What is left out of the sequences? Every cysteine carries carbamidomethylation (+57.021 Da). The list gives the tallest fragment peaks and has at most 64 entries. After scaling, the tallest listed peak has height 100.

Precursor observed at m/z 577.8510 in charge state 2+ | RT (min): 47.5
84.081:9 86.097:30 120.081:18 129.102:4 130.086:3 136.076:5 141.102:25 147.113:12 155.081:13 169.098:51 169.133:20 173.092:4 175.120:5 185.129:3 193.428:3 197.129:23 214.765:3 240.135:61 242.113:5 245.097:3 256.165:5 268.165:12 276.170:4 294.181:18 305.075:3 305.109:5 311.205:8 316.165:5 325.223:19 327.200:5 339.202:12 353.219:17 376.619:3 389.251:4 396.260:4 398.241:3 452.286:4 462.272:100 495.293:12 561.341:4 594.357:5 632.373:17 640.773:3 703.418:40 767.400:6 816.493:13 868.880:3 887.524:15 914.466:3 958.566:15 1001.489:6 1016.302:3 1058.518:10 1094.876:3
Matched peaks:
147.113  y1
294.181  y2
462.272  y4
561.341  y5
632.373  y6
703.418  y7
816.493  y8
887.524  y9
958.566  y10
197.129  b2
268.165  b3
339.202  b4
452.286  b5
594.357  b7
129.102  y1-H2O
130.086  y1-NH3
276.170  y2-H2O
169.133  a2
311.205  a4
141.102  internal PA-CO
169.098  internal PA
185.129  internal AL
240.135  internal PAA
256.165  internal AAL
316.165  internal PAF
327.200  internal AALA
353.219  internal PAAL
495.293  internal PAALAA
84.081  imm(K-NH3)
86.097  imm(L/I)
120.081  imm(F)
Shortlist:
- VPAALAAVPAFK - high
Modified residues: none | Calculated monoisotopic mass: 1153.6859 Da | Error: +1.3 ppm | Backbone bonds with an ion: 9 of 11 | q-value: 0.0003 | Measured neutral mass: 1153.687 Da | Order not fixed by the main ion series: V1-P2, P9-A10

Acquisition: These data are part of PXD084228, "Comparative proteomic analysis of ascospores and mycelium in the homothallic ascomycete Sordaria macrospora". organism=Sordaria macrospora. Sample conditions: genotype: wild type; medium: SWG medium. Digestion enzyme: trypsin. Recorded with HCD fragmentation (instrument: Q Exactive HF).